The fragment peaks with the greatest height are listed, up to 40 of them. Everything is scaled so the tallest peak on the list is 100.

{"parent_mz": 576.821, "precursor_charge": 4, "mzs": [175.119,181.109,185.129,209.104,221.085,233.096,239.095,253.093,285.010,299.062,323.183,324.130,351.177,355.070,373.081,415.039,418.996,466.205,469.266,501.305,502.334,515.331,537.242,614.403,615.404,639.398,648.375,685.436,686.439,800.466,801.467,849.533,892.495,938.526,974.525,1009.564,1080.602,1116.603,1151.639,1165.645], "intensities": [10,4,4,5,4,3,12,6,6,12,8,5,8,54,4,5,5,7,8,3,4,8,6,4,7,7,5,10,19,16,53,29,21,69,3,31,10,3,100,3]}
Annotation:
175.119	y1
502.334	y4
639.398	y5
849.533	y7
1165.645	y10
185.129	b2
First choice: LAAQYHTQLLGQMPLHITLR
Estimated confidence: 90%
Other possibilities: none found
Monoisotopic mass: 2303.2572 Da; Matched intensity: 10%; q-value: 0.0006; Residues whose order the peaks leave open: L1-A2, A3-L10, G11-M13, P14-L15, I17-L19

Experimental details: In terms of species, the sample is from Enterobacter cloacae. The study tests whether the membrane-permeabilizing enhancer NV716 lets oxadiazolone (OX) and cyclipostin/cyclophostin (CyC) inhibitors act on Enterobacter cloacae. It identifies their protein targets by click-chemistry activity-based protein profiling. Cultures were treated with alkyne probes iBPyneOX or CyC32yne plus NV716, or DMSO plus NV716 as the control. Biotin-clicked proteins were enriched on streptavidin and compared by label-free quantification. The sample: strain: ATCC 23355; material: cell lysate; extract: streptavidin enrichment of click-labelled proteins. The protease used was trypsin. Acquisition instrument: Q Exactive Plus. Note that fragments of known charge are reported as if singly charged.